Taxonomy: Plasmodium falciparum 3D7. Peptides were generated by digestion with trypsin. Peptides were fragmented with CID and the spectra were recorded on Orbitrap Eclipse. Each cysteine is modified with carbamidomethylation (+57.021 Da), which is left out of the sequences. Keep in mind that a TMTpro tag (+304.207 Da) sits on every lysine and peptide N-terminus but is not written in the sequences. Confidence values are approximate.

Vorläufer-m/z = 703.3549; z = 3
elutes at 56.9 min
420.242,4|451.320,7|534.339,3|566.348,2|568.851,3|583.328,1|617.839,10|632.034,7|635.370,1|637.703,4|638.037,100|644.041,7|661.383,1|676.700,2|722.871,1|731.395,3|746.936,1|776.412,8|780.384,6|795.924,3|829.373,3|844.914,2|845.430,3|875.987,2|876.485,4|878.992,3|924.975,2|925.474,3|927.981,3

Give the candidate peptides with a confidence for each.
DLQDS[+79.9663]KS[+79.9663]DK
Certainty: 99%
Other possibilities: nothing close

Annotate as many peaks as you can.
- 420.242: b1
- 451.320: y1
- 534.339: y4-98^2
- 566.348: y2
- 583.328: y4^2
- 617.839: y5-98^2
- 635.370: y3-98
- 661.383: b3
- 722.871: b7-98^2
- 776.412: b4
- 780.384: b8-98^2
- 795.924: y8-98^2
- 829.373: b8^2
- 844.914: y8^2
- 845.430: b5-98

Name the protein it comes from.
Casein kinase II subunit beta (PF3D7_1103700, Q8IIW5), residues 9 to 17.